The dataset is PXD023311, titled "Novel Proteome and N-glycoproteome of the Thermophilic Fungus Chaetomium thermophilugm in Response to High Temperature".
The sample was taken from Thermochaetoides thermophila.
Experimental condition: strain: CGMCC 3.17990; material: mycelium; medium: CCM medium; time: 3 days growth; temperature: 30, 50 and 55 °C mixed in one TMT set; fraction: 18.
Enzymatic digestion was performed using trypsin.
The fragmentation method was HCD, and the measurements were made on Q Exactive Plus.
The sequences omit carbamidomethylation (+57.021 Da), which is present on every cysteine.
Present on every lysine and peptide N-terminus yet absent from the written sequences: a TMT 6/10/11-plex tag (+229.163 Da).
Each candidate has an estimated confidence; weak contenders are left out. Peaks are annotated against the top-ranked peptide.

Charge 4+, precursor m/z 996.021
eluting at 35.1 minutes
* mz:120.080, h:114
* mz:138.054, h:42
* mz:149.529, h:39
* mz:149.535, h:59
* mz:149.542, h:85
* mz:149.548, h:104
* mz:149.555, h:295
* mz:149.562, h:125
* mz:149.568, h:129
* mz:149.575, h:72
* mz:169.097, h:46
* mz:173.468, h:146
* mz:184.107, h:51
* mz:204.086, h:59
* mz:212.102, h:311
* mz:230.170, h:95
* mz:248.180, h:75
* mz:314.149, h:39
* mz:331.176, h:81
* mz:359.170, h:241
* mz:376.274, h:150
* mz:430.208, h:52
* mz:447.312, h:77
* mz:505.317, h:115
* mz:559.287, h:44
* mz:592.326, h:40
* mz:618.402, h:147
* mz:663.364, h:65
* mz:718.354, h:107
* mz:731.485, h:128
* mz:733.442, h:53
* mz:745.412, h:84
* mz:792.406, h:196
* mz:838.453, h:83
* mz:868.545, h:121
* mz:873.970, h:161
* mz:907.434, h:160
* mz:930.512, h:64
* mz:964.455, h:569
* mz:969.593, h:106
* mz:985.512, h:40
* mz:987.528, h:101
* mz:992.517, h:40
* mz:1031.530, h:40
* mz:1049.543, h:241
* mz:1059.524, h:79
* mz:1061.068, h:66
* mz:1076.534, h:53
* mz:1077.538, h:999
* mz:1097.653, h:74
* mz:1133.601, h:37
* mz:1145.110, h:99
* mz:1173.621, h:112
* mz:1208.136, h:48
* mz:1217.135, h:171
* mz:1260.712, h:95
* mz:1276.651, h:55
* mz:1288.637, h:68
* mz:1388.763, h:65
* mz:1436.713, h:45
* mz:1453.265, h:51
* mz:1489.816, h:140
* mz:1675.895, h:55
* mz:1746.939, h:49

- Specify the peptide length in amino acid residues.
  A total of 31 residues.

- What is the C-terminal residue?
  It is lysine (K).

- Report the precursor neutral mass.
  3980.055 Da, i.e. (m/z − 1.00728) × 4.

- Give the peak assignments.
  376.27 y1+, 505.32 y2+, 618.40 y3+, 731.49 y4+, 868.55 y5+, 969.59 y6+, 1097.65 y7+, 1260.71 y8+, 1388.76 y9+, 1489.82 y10+, 745.41 y10++, 1675.90 y11+, 838.45 y11++, 1746.94 y12+, 873.97 y12++, 930.51 y13++, 987.53 y14++, 1061.07 y15++, 1145.11 y17++, 1173.62 y18++, 1217.14 y19++, 592.33 b3+, 663.36 b4+, 792.41 b5+, 907.43 b6+, 964.46 b7+, 1077.54 b8+, 1288.64 b10+, 1208.14 y19-H2O++, 1059.52 b8-H2O+, 1049.54 a8+, 169.10 internal PA, 184.11 internal PN-CO, 212.10 internal PN, 359.17 internal PNF, 430.21 internal PAFN, 559.29 internal PNFLS, 120.08 Imm-F, 230.17 tag ion

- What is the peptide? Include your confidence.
  FNTAEN(+0.98)GIPNFLSGPAFNIAWTQYQTHLIEK (confidence 0.99)

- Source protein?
  Putative 37S ribosomal protein (CTHT_0066870, G0SGM5, Chaetomium thermophilum), residues 46 to 76.

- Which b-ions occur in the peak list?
  b3, b4, b5, b6, b7, b8 and b10.

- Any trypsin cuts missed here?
  Missed cleavages: none.